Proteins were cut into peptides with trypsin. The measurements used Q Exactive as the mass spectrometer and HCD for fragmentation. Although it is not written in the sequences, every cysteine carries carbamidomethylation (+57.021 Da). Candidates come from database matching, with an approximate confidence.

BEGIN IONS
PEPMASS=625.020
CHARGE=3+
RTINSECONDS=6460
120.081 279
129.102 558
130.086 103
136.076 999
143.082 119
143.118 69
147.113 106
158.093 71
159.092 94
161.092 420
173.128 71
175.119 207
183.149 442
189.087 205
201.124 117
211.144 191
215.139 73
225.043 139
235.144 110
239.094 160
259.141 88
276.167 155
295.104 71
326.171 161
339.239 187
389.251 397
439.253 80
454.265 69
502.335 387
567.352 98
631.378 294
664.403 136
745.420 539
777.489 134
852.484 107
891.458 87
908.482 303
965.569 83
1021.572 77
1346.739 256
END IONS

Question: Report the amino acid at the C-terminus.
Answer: R = arginine.

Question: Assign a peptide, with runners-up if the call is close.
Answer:
  TSPIKPLDIYNELLTR | 0.99

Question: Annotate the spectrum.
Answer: 175.119 (y1 +R); 276.167 (y2 +T); 389.251 (y3 +L); 502.335 (y4 +L); 631.378 (y5 +E); 745.420 (y6 +N); 908.482 (y7 +Y); 1021.572 (y8 +I); 1346.739 (y11 +PLD); 189.087 (b2 +TS); 852.484 (b8); 965.569 (b9 +I); 158.093 (y1-17); 259.141 (y2-17); 891.458 (y7-17); 161.092 (a2); 183.149 (internal-PI-28); 211.144 (internal-PI); 215.139 (internal-LT); 326.171 (internal-PLD); 339.239 (internal-PIK); 439.253 (internal-PLDI); 454.265 (internal-KPLD); 664.403 (internal-PIKPLD); 136.076 (Imm-Y)

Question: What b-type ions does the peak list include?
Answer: b2, b8 and b9.

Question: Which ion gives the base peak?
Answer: The annotation at m/z 136.076 is Imm-Y, which stands for the immonium ion of tyrosine.